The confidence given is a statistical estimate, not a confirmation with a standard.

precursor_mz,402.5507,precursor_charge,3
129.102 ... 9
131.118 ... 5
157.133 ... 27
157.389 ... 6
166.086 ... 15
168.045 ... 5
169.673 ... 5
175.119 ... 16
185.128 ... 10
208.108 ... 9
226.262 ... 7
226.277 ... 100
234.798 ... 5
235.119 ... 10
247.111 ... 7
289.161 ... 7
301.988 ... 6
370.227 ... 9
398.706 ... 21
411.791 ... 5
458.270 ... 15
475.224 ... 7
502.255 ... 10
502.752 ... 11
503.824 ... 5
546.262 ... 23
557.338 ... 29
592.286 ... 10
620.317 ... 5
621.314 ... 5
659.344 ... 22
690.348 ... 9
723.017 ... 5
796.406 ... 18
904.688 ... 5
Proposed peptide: ALQPHLAGENR
Confidence: 0.99
PTMs: none
Formula: C51H84N18O16
Calculated monoisotopic mass: 1204.6313 Da
Matched intensity: 37%
Bond coverage: 7 of 10
Protein's organism: Chlamydomonas reinhardtii
Observed mass: 1204.630 Da
Order not shown by the fragments: A1-L2, Q3-P4, G8-E9
Assignments: 157.133 = a2 | 175.119 = y1 | 185.128 = b2 | 289.161 = y2 | 398.706 = y7^2 | 475.224 = y4 | 502.255 = y9-H2O^2 | 502.752 = y9-NH3^2 | 546.262 = y5 | 659.344 = y6 | 796.406 = y7

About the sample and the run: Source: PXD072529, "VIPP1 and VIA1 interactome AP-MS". Organisms in this study: Synechocystis sp. PCC 6803 and Chlamydomonas reinhardtii. Digitonin lysis, anti-VIPP1 (Protein A Dynabeads) or anti-FLAG M2 immunoprecipitation, SDS-PAGE, in-gel reduction, alkylation and trypsin digestion; nano-LC C18 with Orbitrap Exploris 480 FAIMS DDA or Orbitrap Astral DIA. The sample: extract: co-immunoprecipitation eluate, in-gel trypsin digest. The sample was digested using trypsin. Fragmentation = HCD.